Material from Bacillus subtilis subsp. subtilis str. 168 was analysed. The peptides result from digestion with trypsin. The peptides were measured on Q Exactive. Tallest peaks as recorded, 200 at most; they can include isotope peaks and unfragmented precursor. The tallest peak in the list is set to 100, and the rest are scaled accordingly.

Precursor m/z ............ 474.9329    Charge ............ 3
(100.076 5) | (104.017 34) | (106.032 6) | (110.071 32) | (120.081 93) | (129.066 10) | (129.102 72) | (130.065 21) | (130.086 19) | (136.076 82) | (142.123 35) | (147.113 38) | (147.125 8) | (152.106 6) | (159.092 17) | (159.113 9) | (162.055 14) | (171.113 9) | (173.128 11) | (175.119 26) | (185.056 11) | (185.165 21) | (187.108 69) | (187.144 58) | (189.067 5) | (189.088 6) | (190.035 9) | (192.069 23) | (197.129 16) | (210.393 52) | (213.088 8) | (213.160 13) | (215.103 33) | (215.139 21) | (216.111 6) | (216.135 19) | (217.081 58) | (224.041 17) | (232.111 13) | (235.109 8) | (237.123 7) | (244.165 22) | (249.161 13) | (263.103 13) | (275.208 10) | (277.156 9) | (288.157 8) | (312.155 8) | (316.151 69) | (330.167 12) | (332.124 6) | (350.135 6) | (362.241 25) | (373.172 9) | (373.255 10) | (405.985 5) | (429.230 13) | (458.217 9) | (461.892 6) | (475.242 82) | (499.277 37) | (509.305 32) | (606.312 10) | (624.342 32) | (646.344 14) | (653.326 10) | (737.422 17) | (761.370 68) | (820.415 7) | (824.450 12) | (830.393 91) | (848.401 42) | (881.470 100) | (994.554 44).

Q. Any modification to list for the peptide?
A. No, there is none to report.

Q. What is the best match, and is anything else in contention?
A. ITDVLGSIDFSKK
Estimated confidence: very strong, 99%
Other candidates: -

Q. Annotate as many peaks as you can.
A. 147.113 = y1, 275.208 = y2, 362.241 = y3, 509.305 = y4, 624.342 = y5, 737.422 = y6, 824.450 = y7, 881.470 = y8, 994.554 = y9, 215.139 = b2, 330.167 = b3, 429.230 = b4, 129.102 = y1-H2O, 130.086 = y1-NH3, 646.344 = y12-H2O++, 197.129 = b2-H2O, 312.155 = b3-H2O, 187.144 = a2, 316.151 = int TDV, 332.124 = int DFS-H2O, 350.135 = int DFS, 373.172 = int GSID, 120.081 = F immonium

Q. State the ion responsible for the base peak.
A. The signal at m/z 881.470 is annotated y8: the last 8 residues (GSIDFSKK), charge 1+.

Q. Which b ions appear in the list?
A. b2, b3 and b4.